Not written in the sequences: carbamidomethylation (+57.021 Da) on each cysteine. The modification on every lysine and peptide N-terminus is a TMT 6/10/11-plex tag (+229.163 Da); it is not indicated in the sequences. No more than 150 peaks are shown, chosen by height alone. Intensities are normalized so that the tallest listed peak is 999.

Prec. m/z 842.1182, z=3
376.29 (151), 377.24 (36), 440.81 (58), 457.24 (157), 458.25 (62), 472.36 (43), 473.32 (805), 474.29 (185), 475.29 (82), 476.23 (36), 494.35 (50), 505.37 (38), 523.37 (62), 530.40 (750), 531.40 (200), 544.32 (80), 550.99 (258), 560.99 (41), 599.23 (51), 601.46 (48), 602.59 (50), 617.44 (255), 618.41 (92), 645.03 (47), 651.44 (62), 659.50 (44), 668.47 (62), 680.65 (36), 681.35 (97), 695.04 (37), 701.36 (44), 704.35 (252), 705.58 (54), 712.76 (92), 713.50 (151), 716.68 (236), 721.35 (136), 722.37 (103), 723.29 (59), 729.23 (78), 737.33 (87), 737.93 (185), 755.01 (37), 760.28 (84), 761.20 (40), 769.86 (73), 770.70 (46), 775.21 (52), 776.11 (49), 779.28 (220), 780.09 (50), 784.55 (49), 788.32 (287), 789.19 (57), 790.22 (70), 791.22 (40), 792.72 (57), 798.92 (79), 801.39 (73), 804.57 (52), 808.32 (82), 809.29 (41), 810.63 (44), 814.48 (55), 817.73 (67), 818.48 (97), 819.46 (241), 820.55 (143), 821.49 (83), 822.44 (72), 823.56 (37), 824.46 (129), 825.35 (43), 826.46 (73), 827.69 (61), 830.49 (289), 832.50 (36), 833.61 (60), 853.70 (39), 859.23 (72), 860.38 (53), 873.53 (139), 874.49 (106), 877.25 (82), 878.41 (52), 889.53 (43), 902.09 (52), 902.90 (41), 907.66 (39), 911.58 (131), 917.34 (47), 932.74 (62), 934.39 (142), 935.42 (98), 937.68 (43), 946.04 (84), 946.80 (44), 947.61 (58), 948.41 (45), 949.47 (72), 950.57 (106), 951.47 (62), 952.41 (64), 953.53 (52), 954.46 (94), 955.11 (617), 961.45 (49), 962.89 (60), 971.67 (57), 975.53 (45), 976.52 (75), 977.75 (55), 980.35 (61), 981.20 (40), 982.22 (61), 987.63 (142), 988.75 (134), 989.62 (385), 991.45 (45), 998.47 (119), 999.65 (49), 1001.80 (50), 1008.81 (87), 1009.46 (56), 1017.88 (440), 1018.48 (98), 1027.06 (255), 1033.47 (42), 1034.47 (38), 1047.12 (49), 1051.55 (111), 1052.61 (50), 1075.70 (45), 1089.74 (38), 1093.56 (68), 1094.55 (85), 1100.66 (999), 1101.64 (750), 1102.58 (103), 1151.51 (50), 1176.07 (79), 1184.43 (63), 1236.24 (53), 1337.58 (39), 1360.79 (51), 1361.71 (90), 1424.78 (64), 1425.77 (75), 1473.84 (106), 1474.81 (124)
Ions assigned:
| m/z | ion |
|---|---|
| 376.29 | y1 |
| 377.24 | y1 isotope |
| 473.32 | y2 |
| 474.29 | y2 isotope |
| 530.40 | y3 |
| 531.40 | y3 isotope |
| 544.32 | b3 |
| 617.44 | y4 |
| 618.41 | y4 isotope |
| 681.35 | b10^2+ |
| 704.35 | y5 |
| 712.76 | y11^2+ |
| 737.33 | b11^2+ |
| 819.46 | y6 |
| 820.55 | y6 isotope |
| 826.46 | y13^2+ |
| 873.53 | b6 |
| 950.57 | y7 |
| 951.47 | y7 isotope |
| 954.46 | b15^2+ |
| 987.63 | b7 |
| 1017.88 | b17-H2O^2+ |
| 1051.55 | y8 |
| 1052.61 | y8 isotope |
| 1100.66 | b8 |
| 1101.64 | b8 isotope |
| 1360.79 | b10 |
| 1424.78 | y11 |
| 1473.84 | b11 |
Best candidate: SVQTDINLPYLTMDSSGPK (0.99)
Calculated mass: 2523.3296 Da
Explained intensity: 40%
Organism: Homo sapiens

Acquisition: Source organism: Homo sapiens. Digest: trypsin. Precursors were fragmented using CID; instrument: Orbitrap Fusion Lumos. The fragment scans are low resolution (about ±0.5 m/z).